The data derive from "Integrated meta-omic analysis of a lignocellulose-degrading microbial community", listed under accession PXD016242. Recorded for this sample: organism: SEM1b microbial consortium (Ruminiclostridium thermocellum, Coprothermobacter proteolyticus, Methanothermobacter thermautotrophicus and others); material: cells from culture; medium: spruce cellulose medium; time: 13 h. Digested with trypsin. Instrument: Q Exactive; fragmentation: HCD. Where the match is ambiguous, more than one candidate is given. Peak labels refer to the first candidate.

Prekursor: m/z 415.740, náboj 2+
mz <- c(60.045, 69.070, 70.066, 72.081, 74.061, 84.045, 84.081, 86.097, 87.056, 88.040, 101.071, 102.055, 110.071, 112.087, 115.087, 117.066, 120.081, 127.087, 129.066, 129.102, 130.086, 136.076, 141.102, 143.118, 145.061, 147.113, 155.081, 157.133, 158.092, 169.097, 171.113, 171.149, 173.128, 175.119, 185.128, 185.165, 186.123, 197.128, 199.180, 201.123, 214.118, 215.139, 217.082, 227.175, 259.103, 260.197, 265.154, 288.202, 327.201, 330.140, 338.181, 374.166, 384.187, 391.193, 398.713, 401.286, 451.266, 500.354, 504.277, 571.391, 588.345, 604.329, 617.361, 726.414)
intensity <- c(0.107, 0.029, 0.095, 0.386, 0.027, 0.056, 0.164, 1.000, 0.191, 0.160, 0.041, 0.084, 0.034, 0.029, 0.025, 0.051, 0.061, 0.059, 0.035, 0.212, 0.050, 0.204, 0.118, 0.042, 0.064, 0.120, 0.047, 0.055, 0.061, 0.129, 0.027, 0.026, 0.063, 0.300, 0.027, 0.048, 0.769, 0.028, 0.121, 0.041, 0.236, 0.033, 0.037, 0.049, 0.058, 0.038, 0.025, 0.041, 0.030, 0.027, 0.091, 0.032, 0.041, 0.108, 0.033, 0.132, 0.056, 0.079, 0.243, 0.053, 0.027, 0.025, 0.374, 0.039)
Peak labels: imm. S at 60.045, imm. V at 72.081, imm. E-H2O at 84.045, imm. L/I at 86.097, a1 at 87.056, imm. E at 102.055, imm. R-NH3 at 112.087, y1-NH3 at 158.092, LS-CO internal at 173.128, y1 at 175.119, a2 at 186.123, IL-CO internal at 199.180, LS internal at 201.123, b2 at 214.118, SE internal at 217.082, IL internal at 227.175, b3 at 327.201, y3-NH3 at 374.166, y3 at 391.193, y4 at 504.277, y5 at 617.361
Rank 1: NVILSER
Certainty: 80%